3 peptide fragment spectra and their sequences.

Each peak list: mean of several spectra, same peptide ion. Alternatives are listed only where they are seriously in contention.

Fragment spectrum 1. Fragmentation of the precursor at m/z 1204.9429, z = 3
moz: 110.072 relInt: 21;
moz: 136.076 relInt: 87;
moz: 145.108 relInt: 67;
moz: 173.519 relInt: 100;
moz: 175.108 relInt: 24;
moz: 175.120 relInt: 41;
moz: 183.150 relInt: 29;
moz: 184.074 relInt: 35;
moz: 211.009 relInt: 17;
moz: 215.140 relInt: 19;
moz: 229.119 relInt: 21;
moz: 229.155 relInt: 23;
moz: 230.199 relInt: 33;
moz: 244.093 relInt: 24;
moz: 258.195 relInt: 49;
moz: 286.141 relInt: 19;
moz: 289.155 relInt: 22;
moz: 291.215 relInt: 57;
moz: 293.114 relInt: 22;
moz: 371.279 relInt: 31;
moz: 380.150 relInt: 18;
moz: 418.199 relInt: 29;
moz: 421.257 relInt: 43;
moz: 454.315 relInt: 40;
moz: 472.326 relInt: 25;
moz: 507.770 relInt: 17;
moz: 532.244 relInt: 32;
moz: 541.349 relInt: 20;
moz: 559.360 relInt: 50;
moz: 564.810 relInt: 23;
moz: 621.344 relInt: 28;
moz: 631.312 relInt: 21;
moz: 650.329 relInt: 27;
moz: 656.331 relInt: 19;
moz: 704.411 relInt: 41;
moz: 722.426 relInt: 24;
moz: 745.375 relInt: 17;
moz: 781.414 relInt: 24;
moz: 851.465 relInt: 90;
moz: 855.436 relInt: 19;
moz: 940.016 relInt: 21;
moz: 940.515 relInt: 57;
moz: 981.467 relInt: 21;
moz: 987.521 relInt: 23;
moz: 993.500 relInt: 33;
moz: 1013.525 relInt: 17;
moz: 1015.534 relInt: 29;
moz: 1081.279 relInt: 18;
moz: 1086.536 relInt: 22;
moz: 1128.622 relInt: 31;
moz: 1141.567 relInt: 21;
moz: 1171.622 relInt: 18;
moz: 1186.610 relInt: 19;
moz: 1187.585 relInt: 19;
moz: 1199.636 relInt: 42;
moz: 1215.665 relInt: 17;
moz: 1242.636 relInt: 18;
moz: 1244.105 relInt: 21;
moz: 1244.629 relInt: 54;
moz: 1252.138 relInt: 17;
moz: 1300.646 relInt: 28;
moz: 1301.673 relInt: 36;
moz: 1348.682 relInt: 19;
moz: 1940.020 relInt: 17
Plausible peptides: {"[iTRAQ4plex]-LLTSYEYIDSIANNYFFLSEYK[iTRAQ4plex]NDVFR": "99%"}
Formula: C164[13C]6H246N36[15N]2O49
Calculated mass: 3611.8068 Da
Bond coverage: 13 of 26
Annotated peaks:
moz: 110.072 relInt: 21 ion: ?;
moz: 136.076 relInt: 87 ion: Imm-Y;
moz: 145.108 relInt: 67 ion: whole tag;
moz: 173.519 relInt: 100 ion: ?;
moz: 175.108 relInt: 24 ion: ?;
moz: 175.120 relInt: 41 ion: y1;
moz: 183.150 relInt: 29 ion: ?;
moz: 184.074 relInt: 35 ion: ?;
moz: 211.009 relInt: 17 ion: ?;
moz: 215.140 relInt: 19 ion: ?;
moz: 229.119 relInt: 21 ion: ?;
moz: 229.155 relInt: 23 ion: ?;
moz: 230.199 relInt: 33 ion: a1;
moz: 244.093 relInt: 24 ion: ?;
moz: 258.195 relInt: 49 ion: b1;
moz: 286.141 relInt: 19 ion: ?;
moz: 289.155 relInt: 22 ion: ?;
moz: 291.215 relInt: 57 ion: ?;
moz: 293.114 relInt: 22 ion: ?;
moz: 371.279 relInt: 31 ion: b2;
moz: 380.150 relInt: 18 ion: int SYE;
moz: 418.199 relInt: 29 ion: ?;
moz: 421.257 relInt: 43 ion: y3;
moz: 454.315 relInt: 40 ion: b3-H2O;
moz: 472.326 relInt: 25 ion: b3;
moz: 507.770 relInt: 17 ion: ?;
moz: 532.244 relInt: 32 ion: ?;
moz: 541.349 relInt: 20 ion: b4-H2O;
moz: 559.360 relInt: 50 ion: b4;
moz: 564.810 relInt: 23 ion: ?;
moz: 621.344 relInt: 28 ion: ?;
moz: 631.312 relInt: 21 ion: ?;
moz: 650.329 relInt: 27 ion: y5;
moz: 656.331 relInt: 19 ion: ?;
moz: 704.411 relInt: 41 ion: b5-H2O;
moz: 722.426 relInt: 24 ion: b5;
moz: 745.375 relInt: 17 ion: ?;
moz: 781.414 relInt: 24 ion: y11^2+;
moz: 851.465 relInt: 90 ion: b6;
moz: 855.436 relInt: 19 ion: ?;
moz: 940.016 relInt: 21 ion: ?;
moz: 940.515 relInt: 57 ion: ?;
moz: 981.467 relInt: 21 ion: ?;
moz: 987.521 relInt: 23 ion: ?;
moz: 993.500 relInt: 33 ion: y14^2+;
moz: 1013.525 relInt: 17 ion: ?;
moz: 1015.534 relInt: 29 ion: ?;
moz: 1081.279 relInt: 18 ion: ?;
moz: 1086.536 relInt: 22 ion: ?;
moz: 1128.622 relInt: 31 ion: ?;
moz: 1141.567 relInt: 21 ion: ?;
moz: 1171.622 relInt: 18 ion: ?;
moz: 1186.610 relInt: 19 ion: ?;
moz: 1187.585 relInt: 19 ion: ?;
moz: 1199.636 relInt: 42 ion: ?;
moz: 1215.665 relInt: 17 ion: ?;
moz: 1242.636 relInt: 18 ion: b9;
moz: 1244.105 relInt: 21 ion: ?;
moz: 1244.629 relInt: 54 ion: ?;
moz: 1252.138 relInt: 17 ion: ?;
moz: 1300.646 relInt: 28 ion: ?;
moz: 1301.673 relInt: 36 ion: y9;
moz: 1348.682 relInt: 19 ion: ?;
moz: 1940.020 relInt: 17 ion: ?

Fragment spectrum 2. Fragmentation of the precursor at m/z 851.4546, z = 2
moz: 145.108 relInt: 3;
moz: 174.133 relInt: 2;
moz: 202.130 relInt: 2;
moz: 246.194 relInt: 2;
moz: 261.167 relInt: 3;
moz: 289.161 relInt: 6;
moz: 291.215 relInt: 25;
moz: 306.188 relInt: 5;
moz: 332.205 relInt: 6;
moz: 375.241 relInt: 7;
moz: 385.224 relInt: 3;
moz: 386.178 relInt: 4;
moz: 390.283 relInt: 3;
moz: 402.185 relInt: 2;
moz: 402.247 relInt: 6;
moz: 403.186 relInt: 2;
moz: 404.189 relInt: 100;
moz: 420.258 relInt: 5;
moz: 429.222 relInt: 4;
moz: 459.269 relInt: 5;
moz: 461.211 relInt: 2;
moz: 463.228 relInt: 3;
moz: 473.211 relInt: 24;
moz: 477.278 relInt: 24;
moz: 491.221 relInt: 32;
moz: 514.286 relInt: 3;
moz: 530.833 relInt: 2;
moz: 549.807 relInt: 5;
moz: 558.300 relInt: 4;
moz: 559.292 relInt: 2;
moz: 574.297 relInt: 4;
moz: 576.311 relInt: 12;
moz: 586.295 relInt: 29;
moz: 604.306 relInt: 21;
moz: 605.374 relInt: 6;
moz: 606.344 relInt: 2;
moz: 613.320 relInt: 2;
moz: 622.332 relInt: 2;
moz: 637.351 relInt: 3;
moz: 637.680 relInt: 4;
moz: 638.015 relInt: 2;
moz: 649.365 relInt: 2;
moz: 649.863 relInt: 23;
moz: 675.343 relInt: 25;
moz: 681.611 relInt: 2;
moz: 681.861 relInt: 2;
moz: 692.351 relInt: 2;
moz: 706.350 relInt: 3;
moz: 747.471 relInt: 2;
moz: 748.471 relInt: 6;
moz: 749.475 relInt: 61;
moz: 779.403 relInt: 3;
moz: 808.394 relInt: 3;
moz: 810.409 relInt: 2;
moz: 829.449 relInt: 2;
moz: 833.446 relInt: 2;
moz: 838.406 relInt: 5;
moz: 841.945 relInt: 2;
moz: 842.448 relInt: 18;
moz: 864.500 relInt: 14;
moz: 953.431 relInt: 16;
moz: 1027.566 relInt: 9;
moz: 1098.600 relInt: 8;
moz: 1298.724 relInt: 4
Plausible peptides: {"[iTRAQ4plex]-GSDSIAYDK[iTRAQ4plex]GEK[iTRAQ4plex]": "99%"}
Formula: C65[13C]9H120N17[15N]3O25
Calculated mass: 1700.8946 Da
Bond coverage: 11 of 11
Annotated peaks:
moz: 145.108 relInt: 3 ion: whole tag;
moz: 174.133 relInt: 2 ion: a1;
moz: 202.130 relInt: 2 ion: b1;
moz: 246.194 relInt: 2 ion: ?;
moz: 261.167 relInt: 3 ion: a2;
moz: 289.161 relInt: 6 ion: b2;
moz: 291.215 relInt: 25 ion: y1;
moz: 306.188 relInt: 5 ion: ?;
moz: 332.205 relInt: 6 ion: ?;
moz: 375.241 relInt: 7 ion: ?;
moz: 385.224 relInt: 3 ion: ?;
moz: 386.178 relInt: 4 ion: b3-H2O;
moz: 390.283 relInt: 3 ion: ?;
moz: 402.185 relInt: 2 ion: ?;
moz: 402.247 relInt: 6 ion: y2-H2O;
moz: 403.186 relInt: 2 ion: int SDSI;
moz: 404.189 relInt: 100 ion: b3;
moz: 420.258 relInt: 5 ion: y2;
moz: 429.222 relInt: 4 ion: ?;
moz: 459.269 relInt: 5 ion: y3-H2O;
moz: 461.211 relInt: 2 ion: ?;
moz: 463.228 relInt: 3 ion: a4;
moz: 473.211 relInt: 24 ion: b4-H2O;
moz: 477.278 relInt: 24 ion: y3;
moz: 491.221 relInt: 32 ion: b4;
moz: 514.286 relInt: 3 ion: y6^2+;
moz: 530.833 relInt: 2 ion: ?;
moz: 549.807 relInt: 5 ion: y7^2+;
moz: 558.300 relInt: 4 ion: ?;
moz: 559.292 relInt: 2 ion: ?;
moz: 574.297 relInt: 4 ion: int DK[iTRAQ4plex]GE;
moz: 576.311 relInt: 12 ion: a5;
moz: 586.295 relInt: 29 ion: b5-H2O;
moz: 604.306 relInt: 21 ion: b5;
moz: 605.374 relInt: 6 ion: ?;
moz: 606.344 relInt: 2 ion: y8^2+;
moz: 613.320 relInt: 2 ion: b9^2+;
moz: 622.332 relInt: 2 ion: int AYDK[iTRAQ4plex];
moz: 637.351 relInt: 3 ion: ?;
moz: 637.680 relInt: 4 ion: ?;
moz: 638.015 relInt: 2 ion: ?;
moz: 649.365 relInt: 2 ion: ?;
moz: 649.863 relInt: 23 ion: y9^2+;
moz: 675.343 relInt: 25 ion: b6;
moz: 681.611 relInt: 2 ion: ?;
moz: 681.861 relInt: 2 ion: ?;
moz: 692.351 relInt: 2 ion: ?;
moz: 706.350 relInt: 3 ion: b11^2+;
moz: 747.471 relInt: 2 ion: ?;
moz: 748.471 relInt: 6 ion: ?;
moz: 749.475 relInt: 61 ion: y4;
moz: 779.403 relInt: 3 ion: ?;
moz: 808.394 relInt: 3 ion: ?;
moz: 810.409 relInt: 2 ion: a7;
moz: 829.449 relInt: 2 ion: ?;
moz: 833.446 relInt: 2 ion: ?;
moz: 838.406 relInt: 5 ion: b7;
moz: 841.945 relInt: 2 ion: ?;
moz: 842.448 relInt: 18 ion: precursor-H2O^2+;
moz: 864.500 relInt: 14 ion: y5;
moz: 953.431 relInt: 16 ion: b8;
moz: 1027.566 relInt: 9 ion: y6;
moz: 1098.600 relInt: 8 ion: y7;
moz: 1298.724 relInt: 4 ion: y9

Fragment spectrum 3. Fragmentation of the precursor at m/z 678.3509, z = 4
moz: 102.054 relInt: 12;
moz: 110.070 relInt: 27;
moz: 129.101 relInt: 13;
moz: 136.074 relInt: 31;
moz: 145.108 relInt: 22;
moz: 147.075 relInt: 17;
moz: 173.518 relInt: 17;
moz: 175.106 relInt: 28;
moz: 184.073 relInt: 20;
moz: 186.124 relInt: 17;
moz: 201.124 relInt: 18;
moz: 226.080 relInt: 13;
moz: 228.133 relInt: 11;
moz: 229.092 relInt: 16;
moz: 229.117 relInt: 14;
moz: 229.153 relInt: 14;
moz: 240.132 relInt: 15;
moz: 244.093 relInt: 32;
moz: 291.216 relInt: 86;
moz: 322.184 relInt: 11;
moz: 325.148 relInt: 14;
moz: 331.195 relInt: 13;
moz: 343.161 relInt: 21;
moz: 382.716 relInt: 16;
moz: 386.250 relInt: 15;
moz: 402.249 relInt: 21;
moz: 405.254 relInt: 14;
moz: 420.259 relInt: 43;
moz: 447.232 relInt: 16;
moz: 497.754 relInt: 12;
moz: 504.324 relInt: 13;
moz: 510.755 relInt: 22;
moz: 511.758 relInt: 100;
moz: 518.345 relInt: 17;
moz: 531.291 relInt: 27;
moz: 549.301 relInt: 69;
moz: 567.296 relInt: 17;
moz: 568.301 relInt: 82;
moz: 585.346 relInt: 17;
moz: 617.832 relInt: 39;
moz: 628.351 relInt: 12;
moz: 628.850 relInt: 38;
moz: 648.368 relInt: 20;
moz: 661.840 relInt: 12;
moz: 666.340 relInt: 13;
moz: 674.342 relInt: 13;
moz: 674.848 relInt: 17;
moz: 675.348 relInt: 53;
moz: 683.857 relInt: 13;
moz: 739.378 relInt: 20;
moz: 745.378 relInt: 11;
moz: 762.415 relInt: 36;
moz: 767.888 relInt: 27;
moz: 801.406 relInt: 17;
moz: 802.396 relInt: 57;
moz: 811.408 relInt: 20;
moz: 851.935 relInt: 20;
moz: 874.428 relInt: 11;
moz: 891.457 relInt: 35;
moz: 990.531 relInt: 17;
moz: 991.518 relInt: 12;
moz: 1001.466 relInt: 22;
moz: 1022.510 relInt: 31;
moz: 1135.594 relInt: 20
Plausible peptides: {"[iTRAQ4plex]-K[iTRAQ4plex]TMDEEIVDQGSVVENVEEK[iTRAQ4plex]": "99%"}
Formula: C106[13C]9H192N27[15N]3O42S
Calculated mass: 2709.3744 Da
Bond coverage: 16 of 19
Annotated peaks:
moz: 102.054 relInt: 12 ion: Imm-E;
moz: 110.070 relInt: 27 ion: ?;
moz: 129.101 relInt: 13 ion: ?;
moz: 136.074 relInt: 31 ion: ?;
moz: 145.108 relInt: 22 ion: whole tag;
moz: 147.075 relInt: 17 ion: ?;
moz: 173.518 relInt: 17 ion: ?;
moz: 175.106 relInt: 28 ion: ?;
moz: 184.073 relInt: 20 ion: ?;
moz: 186.124 relInt: 17 ion: ?;
moz: 201.124 relInt: 18 ion: int VE-CO;
moz: 226.080 relInt: 13 ion: ?;
moz: 228.133 relInt: 11 ion: ?;
moz: 229.092 relInt: 16 ion: ?;
moz: 229.117 relInt: 14 ion: int VE;
moz: 229.153 relInt: 14 ion: ?;
moz: 240.132 relInt: 15 ion: ?;
moz: 244.093 relInt: 32 ion: int DQ;
moz: 291.216 relInt: 86 ion: y1;
moz: 322.184 relInt: 11 ion: ?;
moz: 325.148 relInt: 14 ion: ?;
moz: 331.195 relInt: 13 ion: ?;
moz: 343.161 relInt: 21 ion: int VDQ;
moz: 382.716 relInt: 16 ion: b4^2+;
moz: 386.250 relInt: 15 ion: ?;
moz: 402.249 relInt: 21 ion: y2-H2O;
moz: 405.254 relInt: 14 ion: ?;
moz: 420.259 relInt: 43 ion: y2;
moz: 447.232 relInt: 16 ion: b5^2+;
moz: 497.754 relInt: 12 ion: ?;
moz: 504.324 relInt: 13 ion: ?;
moz: 510.755 relInt: 22 ion: ?;
moz: 511.758 relInt: 100 ion: b6^2+;
moz: 518.345 relInt: 17 ion: ?;
moz: 531.291 relInt: 27 ion: y3-H2O;
moz: 549.301 relInt: 69 ion: y3;
moz: 567.296 relInt: 17 ion: ?;
moz: 568.301 relInt: 82 ion: b7^2+;
moz: 585.346 relInt: 17 ion: ?;
moz: 617.832 relInt: 39 ion: b8^2+;
moz: 628.351 relInt: 12 ion: ?;
moz: 628.850 relInt: 38 ion: ?;
moz: 648.368 relInt: 20 ion: y4;
moz: 661.840 relInt: 12 ion: ?;
moz: 666.340 relInt: 13 ion: b9-H2O^2+;
moz: 674.342 relInt: 13 ion: ?;
moz: 674.848 relInt: 17 ion: ?;
moz: 675.348 relInt: 53 ion: b9^2+;
moz: 683.857 relInt: 13 ion: ?;
moz: 739.378 relInt: 20 ion: b10^2+;
moz: 745.378 relInt: 11 ion: ?;
moz: 762.415 relInt: 36 ion: y5;
moz: 767.888 relInt: 27 ion: b11^2+;
moz: 801.406 relInt: 17 ion: ?;
moz: 802.396 relInt: 57 ion: b12-H2O^2+;
moz: 811.408 relInt: 20 ion: b12^2+;
moz: 851.935 relInt: 20 ion: b13-H2O^2+;
moz: 874.428 relInt: 11 ion: y6-NH3;
moz: 891.457 relInt: 35 ion: y6;
moz: 990.531 relInt: 17 ion: y7;
moz: 991.518 relInt: 12 ion: y7 isotope;
moz: 1001.466 relInt: 22 ion: ?;
moz: 1022.510 relInt: 31 ion: b6;
moz: 1135.594 relInt: 20 ion: b7

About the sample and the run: Organism of origin: Plasmodium falciparum. Dissociation method: HCD.